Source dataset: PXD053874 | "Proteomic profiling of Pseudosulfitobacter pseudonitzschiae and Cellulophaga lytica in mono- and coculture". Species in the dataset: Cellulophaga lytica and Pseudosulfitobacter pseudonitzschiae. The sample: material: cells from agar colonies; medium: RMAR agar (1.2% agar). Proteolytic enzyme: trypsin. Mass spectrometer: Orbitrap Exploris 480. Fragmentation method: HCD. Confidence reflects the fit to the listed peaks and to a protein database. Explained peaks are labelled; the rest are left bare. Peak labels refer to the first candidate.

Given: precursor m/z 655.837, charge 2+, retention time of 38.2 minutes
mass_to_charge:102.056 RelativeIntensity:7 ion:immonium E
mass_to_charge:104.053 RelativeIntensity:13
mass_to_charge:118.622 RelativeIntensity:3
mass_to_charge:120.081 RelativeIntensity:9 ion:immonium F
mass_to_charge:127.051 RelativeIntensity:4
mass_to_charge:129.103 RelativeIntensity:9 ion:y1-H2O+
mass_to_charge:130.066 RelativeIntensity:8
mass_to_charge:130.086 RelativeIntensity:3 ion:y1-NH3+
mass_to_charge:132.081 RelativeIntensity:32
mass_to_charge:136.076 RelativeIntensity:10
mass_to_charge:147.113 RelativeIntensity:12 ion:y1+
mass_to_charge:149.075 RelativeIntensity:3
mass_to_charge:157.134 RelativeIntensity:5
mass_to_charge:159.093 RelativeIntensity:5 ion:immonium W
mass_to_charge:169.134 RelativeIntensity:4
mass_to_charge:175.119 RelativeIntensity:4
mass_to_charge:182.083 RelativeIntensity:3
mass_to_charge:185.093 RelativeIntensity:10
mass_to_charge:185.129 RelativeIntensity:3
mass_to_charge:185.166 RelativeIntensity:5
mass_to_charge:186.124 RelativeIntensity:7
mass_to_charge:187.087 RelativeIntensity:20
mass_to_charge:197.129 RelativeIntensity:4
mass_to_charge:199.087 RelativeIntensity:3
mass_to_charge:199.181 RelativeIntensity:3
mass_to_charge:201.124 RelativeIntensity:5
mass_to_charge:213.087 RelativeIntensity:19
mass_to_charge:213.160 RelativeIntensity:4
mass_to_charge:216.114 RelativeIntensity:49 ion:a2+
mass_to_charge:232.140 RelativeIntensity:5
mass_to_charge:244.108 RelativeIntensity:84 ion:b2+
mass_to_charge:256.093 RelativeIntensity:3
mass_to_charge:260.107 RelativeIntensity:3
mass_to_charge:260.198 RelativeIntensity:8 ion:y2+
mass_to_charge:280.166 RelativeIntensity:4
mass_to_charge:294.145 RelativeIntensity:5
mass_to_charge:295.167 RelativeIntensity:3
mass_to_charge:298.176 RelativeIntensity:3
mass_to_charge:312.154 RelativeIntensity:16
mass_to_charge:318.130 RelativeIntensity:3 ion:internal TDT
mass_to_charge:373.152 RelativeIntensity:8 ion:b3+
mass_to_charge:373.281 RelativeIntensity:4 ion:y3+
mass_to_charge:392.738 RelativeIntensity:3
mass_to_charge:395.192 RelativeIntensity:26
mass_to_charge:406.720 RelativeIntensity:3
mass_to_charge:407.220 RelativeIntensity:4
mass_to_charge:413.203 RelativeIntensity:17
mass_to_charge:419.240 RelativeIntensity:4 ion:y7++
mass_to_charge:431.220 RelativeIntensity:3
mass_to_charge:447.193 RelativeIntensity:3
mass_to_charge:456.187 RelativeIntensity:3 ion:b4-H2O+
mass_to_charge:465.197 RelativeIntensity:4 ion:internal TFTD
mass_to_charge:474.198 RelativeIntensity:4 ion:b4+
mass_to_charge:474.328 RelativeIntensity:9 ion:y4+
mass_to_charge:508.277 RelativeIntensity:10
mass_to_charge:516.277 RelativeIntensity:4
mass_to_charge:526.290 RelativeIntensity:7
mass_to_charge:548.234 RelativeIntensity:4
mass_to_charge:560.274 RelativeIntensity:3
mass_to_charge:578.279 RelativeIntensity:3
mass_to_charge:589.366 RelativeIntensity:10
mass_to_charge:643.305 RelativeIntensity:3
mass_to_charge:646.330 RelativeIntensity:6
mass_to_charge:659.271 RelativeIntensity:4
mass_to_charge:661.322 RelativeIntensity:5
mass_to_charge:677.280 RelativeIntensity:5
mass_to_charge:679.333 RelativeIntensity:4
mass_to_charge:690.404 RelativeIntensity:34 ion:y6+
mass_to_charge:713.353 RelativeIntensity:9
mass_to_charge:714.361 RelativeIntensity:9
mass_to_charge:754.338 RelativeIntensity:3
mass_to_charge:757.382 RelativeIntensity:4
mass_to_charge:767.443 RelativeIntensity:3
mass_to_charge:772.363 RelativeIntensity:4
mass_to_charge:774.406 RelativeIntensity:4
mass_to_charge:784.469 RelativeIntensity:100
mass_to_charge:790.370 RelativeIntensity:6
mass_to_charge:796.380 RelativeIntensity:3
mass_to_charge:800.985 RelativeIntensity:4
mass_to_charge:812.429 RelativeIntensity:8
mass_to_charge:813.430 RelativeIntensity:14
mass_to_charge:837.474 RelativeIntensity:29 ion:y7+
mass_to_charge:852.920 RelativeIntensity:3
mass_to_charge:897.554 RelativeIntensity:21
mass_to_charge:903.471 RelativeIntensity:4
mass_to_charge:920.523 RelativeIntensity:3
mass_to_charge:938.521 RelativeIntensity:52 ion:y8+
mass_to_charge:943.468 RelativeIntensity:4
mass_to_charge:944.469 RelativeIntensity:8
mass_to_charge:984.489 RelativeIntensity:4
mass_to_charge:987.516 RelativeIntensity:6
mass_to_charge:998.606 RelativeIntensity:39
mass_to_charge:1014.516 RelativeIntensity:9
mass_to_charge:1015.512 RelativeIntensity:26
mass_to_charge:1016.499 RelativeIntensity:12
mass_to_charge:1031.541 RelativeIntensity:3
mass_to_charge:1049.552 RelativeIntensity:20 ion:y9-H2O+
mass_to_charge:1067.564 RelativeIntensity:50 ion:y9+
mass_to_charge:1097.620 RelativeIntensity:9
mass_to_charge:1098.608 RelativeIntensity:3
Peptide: GWETFTDTIIK
Chance of being right: 0.99
PTMs: none | Molecular formula: C61H91N13O19 | Theoretical neutral mass: 1309.6554 Da | Matched intensity: 38% | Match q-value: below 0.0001 | Protein's organism: Cellulophaga lytica | Observed mass: 1309.659 Da